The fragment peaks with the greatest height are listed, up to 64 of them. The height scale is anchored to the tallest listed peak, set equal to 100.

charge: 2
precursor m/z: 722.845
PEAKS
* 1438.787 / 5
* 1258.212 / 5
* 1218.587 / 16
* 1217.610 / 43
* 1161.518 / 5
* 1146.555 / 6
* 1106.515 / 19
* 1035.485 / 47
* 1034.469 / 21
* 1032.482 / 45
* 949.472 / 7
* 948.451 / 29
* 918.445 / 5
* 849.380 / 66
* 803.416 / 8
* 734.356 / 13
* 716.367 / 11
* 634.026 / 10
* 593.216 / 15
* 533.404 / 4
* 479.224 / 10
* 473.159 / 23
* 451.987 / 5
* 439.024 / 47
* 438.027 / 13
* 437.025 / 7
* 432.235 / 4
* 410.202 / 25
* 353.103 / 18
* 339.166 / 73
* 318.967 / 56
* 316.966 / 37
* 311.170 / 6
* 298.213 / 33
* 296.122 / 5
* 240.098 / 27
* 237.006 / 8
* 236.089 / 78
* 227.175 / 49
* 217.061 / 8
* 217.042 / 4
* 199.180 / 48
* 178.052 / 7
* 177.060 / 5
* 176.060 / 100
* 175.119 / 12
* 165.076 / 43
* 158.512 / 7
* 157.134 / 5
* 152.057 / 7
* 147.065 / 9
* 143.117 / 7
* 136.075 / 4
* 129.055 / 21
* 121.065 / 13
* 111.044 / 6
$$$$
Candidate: [Gln->pyro-Glu]-QQVASVDSNTWAR (99%)
Modifications: cyclisation to pyroglutamate on the N-terminus | Chemical formula: C61H93N19O22 | Matched intensity: 27% | Bond coverage: 8 of 12 | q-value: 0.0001 | Order not fixed by the main ion series: Q1-Q2, S8-T10, W11-A12
Peak identities: y1 = 175.119, b2 = 240.098, a3 = 311.170, b3 = 339.166, b4 = 410.202, y3 = 432.235, b5-H2O = 479.224, y6 = 734.356, y7 = 849.380, y8 = 948.451, y9 = 1035.485, y10 = 1106.515

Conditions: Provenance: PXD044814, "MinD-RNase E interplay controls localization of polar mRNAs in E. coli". Source organism: Escherichia coli. Minicells purified and lysed; anti-GFP pull-down of MS2-GFP-bound mRNA-protein complexes; on-bead trypsin digestion, C18 stage tips; nano-UPLC (Easy-nLC1000) 240-min gradient on Q Exactive Plus, HCD; MaxQuant/Perseus analysis. Sample details: strain: chi1488 (minicell-producing); material: minicells (cell poles); extract: anti-GFP pull-down of MS2-GFP-bound RNA, on-bead tryptic digest. Digestion of the proteins employed trypsin. Instrument: Q Exactive Plus. Note that fragments of known charge are reported as if singly charged.